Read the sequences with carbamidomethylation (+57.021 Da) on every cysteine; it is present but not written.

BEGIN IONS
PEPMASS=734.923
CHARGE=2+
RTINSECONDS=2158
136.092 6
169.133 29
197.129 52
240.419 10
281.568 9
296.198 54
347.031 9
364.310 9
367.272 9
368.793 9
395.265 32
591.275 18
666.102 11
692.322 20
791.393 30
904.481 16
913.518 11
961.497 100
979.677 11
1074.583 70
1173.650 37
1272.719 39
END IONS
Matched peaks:
- 591.28: y5
- 692.32: y6 +T
- 791.39: y7 +V
- 904.48: y8 +L
- 961.50: y9 +G
- 1074.58: y10 +L
- 1173.65: y11 +V
- 1272.72: y12 +V
- 197.13: b2 +PV
- 296.20: b3 +V
- 395.27: b4 +V
- 169.13: a2
- 367.27: a4
Top candidate: PVVVLGLVTSNQDK (confidence 99%)
PTMs: none; Formula: C65H113N17O21; Bond coverage: 8 of 13; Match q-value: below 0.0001; Species: Ferrimicrobium acidiphilum; Residues the ladder does not order: P1-V2, S10-K14

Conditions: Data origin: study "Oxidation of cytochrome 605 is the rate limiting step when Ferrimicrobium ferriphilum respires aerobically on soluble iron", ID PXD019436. Species: Ferrimicrobium acidiphilum DSM 19497. Conditions of this sample: strain: DSM 19497; material: cells. Protease: trypsin. Data were collected with HCD fragmentation on Orbitrap Fusion.